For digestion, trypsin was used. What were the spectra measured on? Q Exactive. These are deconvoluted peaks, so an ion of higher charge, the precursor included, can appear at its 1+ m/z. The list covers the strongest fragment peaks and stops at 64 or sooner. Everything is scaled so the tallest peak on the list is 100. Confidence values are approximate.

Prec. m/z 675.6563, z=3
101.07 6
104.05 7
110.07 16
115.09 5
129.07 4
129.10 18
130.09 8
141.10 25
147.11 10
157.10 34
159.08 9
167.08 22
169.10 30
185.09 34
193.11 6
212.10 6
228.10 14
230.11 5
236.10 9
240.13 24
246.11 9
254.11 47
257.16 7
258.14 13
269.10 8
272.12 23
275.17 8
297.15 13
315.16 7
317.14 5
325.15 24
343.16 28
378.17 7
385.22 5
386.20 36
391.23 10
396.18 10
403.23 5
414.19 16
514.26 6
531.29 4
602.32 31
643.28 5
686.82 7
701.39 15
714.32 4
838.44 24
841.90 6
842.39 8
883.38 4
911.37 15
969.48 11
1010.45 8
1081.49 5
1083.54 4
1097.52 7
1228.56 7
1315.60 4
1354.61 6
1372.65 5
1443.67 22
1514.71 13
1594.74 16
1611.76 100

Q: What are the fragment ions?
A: y1 +K at 147.11 | y2 +Q at 275.17 | y3 +Q at 403.23 | y4 +Q at 531.29 | y5 +A at 602.32 | y6 +V at 701.39 | y7 +H at 838.44 | y8 +M at 969.48 | y12^2+ at 686.82 | y13 +A at 1443.67 | y14 +A at 1514.71 | y15 +P at 1611.76 | y16^2+ +A at 841.90 | b2 +PS at 185.09 | b3 +S at 272.12 | b4 +A at 343.16 | b5 +A at 414.19 | y1-H2O at 129.10 | y1-NH3 at 130.09 | y2-H2O at 257.16 | y2-NH3 at 258.14 | y3-NH3 at 386.20 | y4-NH3 at 514.26 | y12-H2O at 1354.61 | y15-NH3 at 1594.74 | b2-H2O at 167.08 | b3-H2O at 254.11 | b4-H2O at 325.15 | b5-H2O at 396.18 | a2 at 157.10 | a4 at 315.16 | internal AG at 129.07 | internal AP-CO at 141.10 | internal SA at 159.08 | internal AP at 169.10 | internal SAA-H2O at 212.10 | internal SSA-H2O at 228.10 | internal SAA at 230.11 | internal AAP at 240.13 | internal SSA at 246.11 | internal MH at 269.10 | internal PAAG at 297.15 | internal SSAA at 317.14 | imm(Q) at 101.07 | imm(M) at 104.05 | imm(H) at 110.07

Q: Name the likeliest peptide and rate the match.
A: PSSAAPAAGSMQMHVAQQQK
Confidence: very strong

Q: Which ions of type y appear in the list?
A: y1, y2, y3, y4, y5, y6, y7, y8, y12, y13, y14, y15 and y16.

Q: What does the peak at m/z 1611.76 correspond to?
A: m/z 1611.76: y15, the last 15 residues (PAAGSMQMHVAQQQK), charge 1+.

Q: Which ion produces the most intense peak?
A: The ion observed at m/z 1611.76 is y15. It represents the last 15 residues (PAAGSMQMHVAQQQK), charge 1+.